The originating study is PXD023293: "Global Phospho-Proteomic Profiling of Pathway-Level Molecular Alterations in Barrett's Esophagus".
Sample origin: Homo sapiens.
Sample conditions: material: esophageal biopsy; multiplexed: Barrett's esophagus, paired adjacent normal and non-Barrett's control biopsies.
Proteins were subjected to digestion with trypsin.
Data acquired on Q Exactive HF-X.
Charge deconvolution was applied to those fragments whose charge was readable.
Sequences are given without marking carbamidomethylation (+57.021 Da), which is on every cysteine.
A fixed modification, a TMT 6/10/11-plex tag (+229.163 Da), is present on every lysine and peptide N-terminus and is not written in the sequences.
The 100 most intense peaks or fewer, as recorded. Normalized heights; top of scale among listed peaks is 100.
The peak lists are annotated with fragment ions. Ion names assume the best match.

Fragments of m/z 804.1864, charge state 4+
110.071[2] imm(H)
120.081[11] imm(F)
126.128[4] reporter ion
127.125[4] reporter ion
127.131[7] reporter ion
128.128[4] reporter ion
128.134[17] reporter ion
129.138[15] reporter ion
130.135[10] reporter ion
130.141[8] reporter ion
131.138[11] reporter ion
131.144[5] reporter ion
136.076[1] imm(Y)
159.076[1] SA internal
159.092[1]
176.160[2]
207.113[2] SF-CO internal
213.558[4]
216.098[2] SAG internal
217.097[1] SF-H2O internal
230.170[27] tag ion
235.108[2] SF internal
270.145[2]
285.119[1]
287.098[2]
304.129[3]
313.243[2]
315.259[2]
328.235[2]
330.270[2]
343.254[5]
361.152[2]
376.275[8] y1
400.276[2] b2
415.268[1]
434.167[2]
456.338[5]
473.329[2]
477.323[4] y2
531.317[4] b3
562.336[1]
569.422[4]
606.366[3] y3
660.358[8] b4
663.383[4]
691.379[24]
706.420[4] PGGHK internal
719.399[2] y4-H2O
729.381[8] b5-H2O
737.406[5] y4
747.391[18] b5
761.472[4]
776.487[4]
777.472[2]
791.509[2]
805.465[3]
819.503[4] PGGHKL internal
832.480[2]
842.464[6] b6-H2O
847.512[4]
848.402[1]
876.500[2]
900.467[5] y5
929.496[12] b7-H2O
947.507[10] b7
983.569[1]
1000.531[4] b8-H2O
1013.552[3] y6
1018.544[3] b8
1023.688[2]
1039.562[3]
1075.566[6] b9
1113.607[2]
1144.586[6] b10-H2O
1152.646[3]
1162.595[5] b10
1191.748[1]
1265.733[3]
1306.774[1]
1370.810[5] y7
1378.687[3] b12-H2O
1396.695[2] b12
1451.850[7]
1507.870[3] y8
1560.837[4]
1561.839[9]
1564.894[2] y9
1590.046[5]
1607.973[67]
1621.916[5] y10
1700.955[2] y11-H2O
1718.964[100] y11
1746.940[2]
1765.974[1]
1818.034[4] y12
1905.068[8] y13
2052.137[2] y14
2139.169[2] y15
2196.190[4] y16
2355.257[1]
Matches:
1. GLMESISAGSFSVPGGHKLYMETK	near certain
PTMs: only the fixed ones | Chemical formula: C135[13C]12H236N31[15N]3O41S2 | Matched intensity: 66% | Cleavages seen: 21 of 23 | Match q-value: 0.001 | Source protein: Guanylate-binding protein 6 (GBP6, Q6ZN66) | Location: 416-439 | Measured neutral mass: 3212.716 Da